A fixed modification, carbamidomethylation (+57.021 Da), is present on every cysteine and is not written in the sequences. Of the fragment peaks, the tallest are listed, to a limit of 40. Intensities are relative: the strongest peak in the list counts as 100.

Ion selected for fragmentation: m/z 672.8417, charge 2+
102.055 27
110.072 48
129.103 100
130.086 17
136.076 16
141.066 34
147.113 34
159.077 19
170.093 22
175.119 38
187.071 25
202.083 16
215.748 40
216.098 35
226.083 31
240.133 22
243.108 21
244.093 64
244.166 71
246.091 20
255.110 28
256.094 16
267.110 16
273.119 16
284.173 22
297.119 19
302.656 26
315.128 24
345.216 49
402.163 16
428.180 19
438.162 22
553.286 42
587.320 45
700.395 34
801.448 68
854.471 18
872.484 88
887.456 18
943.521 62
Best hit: GTNEAATINQTPK
Estimated confidence: 0.99
Formula: C55H93N17O22
Precursor error: +0.5 ppm
Cleavages seen: 10 of 12
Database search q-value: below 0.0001
Taxon: Echinococcus multilocularis
Measured neutral mass: 1343.669 Da
Order not fixed by the main ion series: G1-T2, N9-Q10
Interpreted peaks: 102.055 immonium E; 129.103 y1-H2O+; 130.086 y1-NH3+; 141.066 b2-H2O+; 147.113 y1+; 159.077 b2+; 216.098 internal TN; 226.083 internal NE-H2O; 243.108 internal NQ; 244.093 internal NE; 244.166 y2+; 255.110 b3-H2O+; 256.094 b3-NH3+; 273.119 b3+; 297.119 internal NEA-H2O; 315.128 internal NEA; 345.216 y3+; 402.163 b4+; 587.320 y5+; 700.395 y6+; 801.448 y7+; 854.471 y8-H2O+; 872.484 y8+; 943.521 y9+

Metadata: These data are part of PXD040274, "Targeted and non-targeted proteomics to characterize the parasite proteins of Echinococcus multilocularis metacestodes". The sample derives from Echinococcus multilocularis. Experimental condition: material: metacestode vesicle tissue; method: nanoLC C18, Q Exactive, data-dependent label-free. Proteolytic enzyme: trypsin. Note that fragmentation was by HCD.